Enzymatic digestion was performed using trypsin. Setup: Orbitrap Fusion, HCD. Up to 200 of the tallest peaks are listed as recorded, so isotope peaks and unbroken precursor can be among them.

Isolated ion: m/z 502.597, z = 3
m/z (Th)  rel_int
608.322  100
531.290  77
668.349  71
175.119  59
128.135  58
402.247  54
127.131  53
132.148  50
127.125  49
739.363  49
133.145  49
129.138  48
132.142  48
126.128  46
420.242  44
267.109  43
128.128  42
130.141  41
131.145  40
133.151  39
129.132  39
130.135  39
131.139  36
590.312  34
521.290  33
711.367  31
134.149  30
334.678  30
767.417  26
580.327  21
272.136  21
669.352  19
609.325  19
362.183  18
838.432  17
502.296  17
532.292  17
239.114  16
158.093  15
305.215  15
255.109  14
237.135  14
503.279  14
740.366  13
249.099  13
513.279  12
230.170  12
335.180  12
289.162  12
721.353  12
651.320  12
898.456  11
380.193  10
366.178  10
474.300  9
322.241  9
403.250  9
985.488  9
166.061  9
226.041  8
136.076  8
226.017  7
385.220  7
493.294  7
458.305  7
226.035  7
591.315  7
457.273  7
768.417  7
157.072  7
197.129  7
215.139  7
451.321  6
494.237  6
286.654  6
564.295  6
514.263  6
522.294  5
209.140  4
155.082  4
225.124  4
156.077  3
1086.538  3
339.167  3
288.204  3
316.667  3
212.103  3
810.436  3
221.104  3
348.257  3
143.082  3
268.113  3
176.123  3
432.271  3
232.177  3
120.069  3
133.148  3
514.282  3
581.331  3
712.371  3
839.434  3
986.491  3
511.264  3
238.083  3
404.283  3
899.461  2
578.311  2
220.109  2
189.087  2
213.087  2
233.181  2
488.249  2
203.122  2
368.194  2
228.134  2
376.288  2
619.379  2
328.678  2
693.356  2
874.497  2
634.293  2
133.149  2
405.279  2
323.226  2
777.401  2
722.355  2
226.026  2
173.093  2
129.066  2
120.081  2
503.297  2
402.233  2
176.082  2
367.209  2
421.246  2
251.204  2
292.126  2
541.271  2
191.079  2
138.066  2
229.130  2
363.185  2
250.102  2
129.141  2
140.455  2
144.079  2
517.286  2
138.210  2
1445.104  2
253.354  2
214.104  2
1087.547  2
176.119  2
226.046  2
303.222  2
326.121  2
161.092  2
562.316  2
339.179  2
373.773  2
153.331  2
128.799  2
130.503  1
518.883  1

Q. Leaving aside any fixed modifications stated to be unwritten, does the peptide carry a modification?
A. Affirmative: a TMTpro tag on the N-terminus.

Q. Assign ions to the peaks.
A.
175.12 → y1 +R
289.16 → y2 +N
402.25 → y3 +L
531.29 → y4 +E
668.35 → y5 +H
334.68 → y5++
767.42 → y6 +V
898.46 → y7 +M
985.49 → y8 +S
1086.54 → y9 +T
420.24 → b1 +[TMTpro]-D
521.29 → b2 +T
608.32 → b3 +S
739.36 → b4 +M
838.43 → b5 +V
488.25 → b6++ +H
158.09 → y1-NH3
272.14 → y2-NH3
385.22 → y3-NH3
513.28 → y4-H2O
514.26 → y4-NH3
651.32 → y5-NH3
590.31 → b3-H2O
721.35 → b4-H2O
493.29 → a2
580.33 → a3
711.37 → a4
810.44 → a5
161.09 → internal TS-CO
189.09 → internal TS
209.14 → internal VH-CO
228.13 → internal LN
237.14 → internal VH
239.11 → internal HE-CO
249.10 → internal HE-H2O
267.11 → internal HE
362.18 → internal HEL-H2O
366.18 → internal VHE
380.19 → internal HEL
494.24 → internal HELN
305.22 → whole tag
126.13 → reporter
127.13 → reporter
127.13 → reporter
128.13 → reporter
128.14 → reporter
129.13 → reporter
129.14 → reporter
129.14 → reporter
130.14 → reporter
130.14 → reporter
131.14 → reporter
131.15 → reporter
132.14 → reporter
132.15 → reporter
133.15 → reporter
133.15 → reporter
133.15 → reporter
133.15 → reporter
134.15 → reporter
176.12 → y1 iso1
250.10 → internal HE-H2O iso1
268.11 → internal HE iso1
335.18 → y5++ iso1
363.19 → internal HEL-H2O iso1
403.25 → y3 iso1
421.25 → b1 iso1
514.28 → y4-H2O iso1
522.29 → b2 iso1
532.29 → y4 iso1
581.33 → a3 iso1
591.32 → b3-H2O iso1
609.33 → b3 iso1
669.35 → y5 iso1
712.37 → a4 iso1
722.36 → b4-H2O iso1
740.37 → b4 iso1
768.42 → y6 iso1
839.43 → b5 iso1
899.46 → y7 iso1
986.49 → y8 iso1
1087.55 → y9 iso1

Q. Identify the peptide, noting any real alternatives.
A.
1. [TMTpro]-DTSMVHELNR | 99%

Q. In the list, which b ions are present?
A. b1, b2, b3, b4, b5 and b6.

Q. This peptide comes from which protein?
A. Sec61, alpha subunit 2 (S. cerevisiae) (Predicted) (Sec61a2_predicted, A6JLY0), residues 260 to 269 (shared; other genes: 2).